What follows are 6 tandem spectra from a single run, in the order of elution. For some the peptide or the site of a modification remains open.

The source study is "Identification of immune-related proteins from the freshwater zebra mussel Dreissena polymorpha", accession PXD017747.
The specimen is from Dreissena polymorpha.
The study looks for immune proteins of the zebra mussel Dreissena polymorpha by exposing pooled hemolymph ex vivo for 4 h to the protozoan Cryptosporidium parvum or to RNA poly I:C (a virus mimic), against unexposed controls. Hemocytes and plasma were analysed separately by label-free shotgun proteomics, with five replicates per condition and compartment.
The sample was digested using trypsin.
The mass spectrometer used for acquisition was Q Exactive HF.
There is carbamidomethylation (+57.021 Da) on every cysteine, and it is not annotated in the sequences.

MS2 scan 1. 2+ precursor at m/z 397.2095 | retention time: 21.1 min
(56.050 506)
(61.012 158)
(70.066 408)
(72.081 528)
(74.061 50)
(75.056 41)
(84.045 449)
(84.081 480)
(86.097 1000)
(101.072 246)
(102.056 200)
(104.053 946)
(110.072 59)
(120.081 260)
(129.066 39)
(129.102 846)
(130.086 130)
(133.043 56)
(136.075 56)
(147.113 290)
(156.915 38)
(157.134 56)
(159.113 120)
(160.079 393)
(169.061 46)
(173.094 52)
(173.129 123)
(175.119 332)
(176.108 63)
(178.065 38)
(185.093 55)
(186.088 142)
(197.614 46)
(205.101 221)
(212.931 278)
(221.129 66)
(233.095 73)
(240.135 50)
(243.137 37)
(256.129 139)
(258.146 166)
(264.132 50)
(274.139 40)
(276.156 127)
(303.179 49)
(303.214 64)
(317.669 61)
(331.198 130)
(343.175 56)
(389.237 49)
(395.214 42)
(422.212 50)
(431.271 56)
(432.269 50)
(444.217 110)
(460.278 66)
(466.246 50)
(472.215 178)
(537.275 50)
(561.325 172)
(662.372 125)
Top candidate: MTTAIEK (confidence 95%)
Elemental formula: C33H60N8O12S | Mass error: -0.9 ppm | Backbone bonds with an ion: 6 of 6 | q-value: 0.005 | Precursor neutral mass: 792.404 Da
Peak labels:
- 74.061: imm(T)
- 84.045: imm(E-18)
- 84.081: imm(K-17)
- 86.097: imm(L/I)
- 102.056: imm(E)
- 104.053: imm(M)
- 129.102: y1-18
- 130.086: y1-17
- 147.113: y1
- 205.101: a2
- 233.095: b2
- 256.129: int TTA-18
- 258.146: y2-18
- 274.139: int TTA
- 276.156: y2
- 389.237: y3
- 460.278: y4
- 561.325: y5
- 662.372: y6

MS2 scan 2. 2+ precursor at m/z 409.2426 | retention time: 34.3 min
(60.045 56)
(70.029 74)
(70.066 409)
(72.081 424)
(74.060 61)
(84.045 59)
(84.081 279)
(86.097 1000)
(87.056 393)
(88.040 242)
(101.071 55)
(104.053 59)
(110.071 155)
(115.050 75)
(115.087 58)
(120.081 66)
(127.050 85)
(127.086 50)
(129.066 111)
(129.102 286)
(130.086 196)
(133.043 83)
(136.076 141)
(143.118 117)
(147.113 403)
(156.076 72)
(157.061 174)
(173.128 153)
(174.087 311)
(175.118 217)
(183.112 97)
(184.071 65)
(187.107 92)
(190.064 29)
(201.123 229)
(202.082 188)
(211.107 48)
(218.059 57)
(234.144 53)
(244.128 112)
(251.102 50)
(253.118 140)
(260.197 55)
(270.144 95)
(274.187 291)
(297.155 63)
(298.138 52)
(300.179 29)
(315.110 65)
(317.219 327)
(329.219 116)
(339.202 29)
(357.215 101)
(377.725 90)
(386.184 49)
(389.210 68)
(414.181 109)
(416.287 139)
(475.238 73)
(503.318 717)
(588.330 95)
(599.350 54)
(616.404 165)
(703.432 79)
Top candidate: SNLASVVK (confidence 40%)
Precursor neutral mass: 816.471 Da
Peak labels:
- 60.045: a1
- 72.081: imm(V)
- 84.081: imm(K-17)
- 86.097: imm(L/I)
- 87.056: imm(N)
- 129.102: y1-18
- 130.086: y1-17
- 147.113: y1
- 174.087: a2
- 184.071: b2-18
- 202.082: b2
- 297.155: b3-18
- 298.138: b3-17
- 357.215: y7-17^2
- 503.318: y5
- 616.404: y6

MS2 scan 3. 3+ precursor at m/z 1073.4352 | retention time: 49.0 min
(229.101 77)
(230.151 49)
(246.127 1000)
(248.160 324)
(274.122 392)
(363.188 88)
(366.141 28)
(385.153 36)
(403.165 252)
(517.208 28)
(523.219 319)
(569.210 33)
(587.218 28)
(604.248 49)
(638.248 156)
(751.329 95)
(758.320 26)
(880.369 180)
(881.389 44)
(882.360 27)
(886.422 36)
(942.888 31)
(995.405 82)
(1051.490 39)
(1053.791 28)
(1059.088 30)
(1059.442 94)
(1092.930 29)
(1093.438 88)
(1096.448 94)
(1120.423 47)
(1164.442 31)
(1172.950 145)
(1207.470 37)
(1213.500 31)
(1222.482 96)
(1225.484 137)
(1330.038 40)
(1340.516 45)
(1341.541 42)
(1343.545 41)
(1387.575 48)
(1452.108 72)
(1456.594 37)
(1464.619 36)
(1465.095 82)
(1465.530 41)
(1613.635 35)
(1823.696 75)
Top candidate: unidentified
Precursor neutral mass: 3217.284 Da

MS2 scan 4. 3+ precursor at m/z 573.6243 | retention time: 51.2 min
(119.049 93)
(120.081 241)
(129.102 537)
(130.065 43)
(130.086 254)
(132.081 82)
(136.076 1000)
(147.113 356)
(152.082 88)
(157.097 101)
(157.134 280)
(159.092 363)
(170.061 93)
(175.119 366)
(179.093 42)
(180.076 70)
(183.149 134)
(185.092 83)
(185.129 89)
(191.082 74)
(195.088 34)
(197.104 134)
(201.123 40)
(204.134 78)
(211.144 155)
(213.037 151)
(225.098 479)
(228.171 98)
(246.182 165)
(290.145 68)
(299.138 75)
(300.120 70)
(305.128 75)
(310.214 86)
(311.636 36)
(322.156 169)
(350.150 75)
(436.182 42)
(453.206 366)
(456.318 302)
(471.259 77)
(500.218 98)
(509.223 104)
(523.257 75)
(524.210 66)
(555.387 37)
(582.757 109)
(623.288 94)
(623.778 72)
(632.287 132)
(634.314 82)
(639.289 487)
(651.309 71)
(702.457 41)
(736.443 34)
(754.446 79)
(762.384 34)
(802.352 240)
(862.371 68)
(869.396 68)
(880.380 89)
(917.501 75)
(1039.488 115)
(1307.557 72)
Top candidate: AIVKPSGTYYWYDR (confidence 98%)
Elemental formula: C82H115N19O22 | Mass error: +2.7 ppm | Backbone bonds with an ion: 8 of 13 | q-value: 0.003 | Protein's organism: Dreissena polymorpha | Precursor neutral mass: 1717.851 Da
Peak labels:
- 136.076: imm(Y)
- 157.134: a2
- 159.092: imm(W)
- 175.119: y1
- 185.129: b2
- 290.145: y2
- 311.636: y4-17^2
- 436.182: y3-17
- 453.206: y3
- 639.289: y4
- 754.446: b8
- 802.352: y5
- 917.501: b9
- 1307.557: y10
Further peaks fit a co-eluting peptide: HSPSDLENHFVPLVK, 3+, precursor 573.63. Ions: y1 147.113, b2 225.098, y2 246.182, y4 456.318, b5 524.210, y5 555.387, y6 702.457, b8 880.380

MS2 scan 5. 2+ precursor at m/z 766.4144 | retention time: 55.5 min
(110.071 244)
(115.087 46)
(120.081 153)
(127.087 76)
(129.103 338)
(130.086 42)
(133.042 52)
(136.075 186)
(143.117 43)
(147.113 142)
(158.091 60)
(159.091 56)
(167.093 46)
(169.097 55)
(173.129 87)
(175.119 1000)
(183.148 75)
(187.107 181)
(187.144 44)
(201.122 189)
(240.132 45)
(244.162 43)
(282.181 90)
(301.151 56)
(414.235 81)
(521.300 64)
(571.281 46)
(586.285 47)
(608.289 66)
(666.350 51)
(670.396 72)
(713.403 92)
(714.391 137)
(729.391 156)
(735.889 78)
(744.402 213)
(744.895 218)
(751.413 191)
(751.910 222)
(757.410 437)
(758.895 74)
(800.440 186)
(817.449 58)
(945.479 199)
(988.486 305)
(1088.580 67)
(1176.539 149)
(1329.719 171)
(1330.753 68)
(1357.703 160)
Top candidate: unidentified
Precursor neutral mass: 1530.814 Da

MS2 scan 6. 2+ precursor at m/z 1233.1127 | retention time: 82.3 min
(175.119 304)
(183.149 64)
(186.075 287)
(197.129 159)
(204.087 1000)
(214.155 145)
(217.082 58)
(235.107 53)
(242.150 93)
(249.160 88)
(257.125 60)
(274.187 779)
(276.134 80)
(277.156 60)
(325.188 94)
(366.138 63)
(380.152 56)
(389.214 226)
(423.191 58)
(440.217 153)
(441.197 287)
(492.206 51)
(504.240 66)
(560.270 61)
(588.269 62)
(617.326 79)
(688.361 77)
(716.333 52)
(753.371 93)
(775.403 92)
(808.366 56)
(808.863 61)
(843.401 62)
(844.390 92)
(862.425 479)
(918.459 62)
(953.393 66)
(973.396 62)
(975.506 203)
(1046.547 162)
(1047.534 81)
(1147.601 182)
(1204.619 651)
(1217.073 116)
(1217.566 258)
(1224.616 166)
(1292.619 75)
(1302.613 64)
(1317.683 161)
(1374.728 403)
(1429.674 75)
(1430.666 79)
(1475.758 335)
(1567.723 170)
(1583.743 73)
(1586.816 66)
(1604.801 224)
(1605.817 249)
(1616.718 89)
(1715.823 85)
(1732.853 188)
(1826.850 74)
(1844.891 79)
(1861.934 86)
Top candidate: unknown
Precursor neutral mass: 2464.211 Da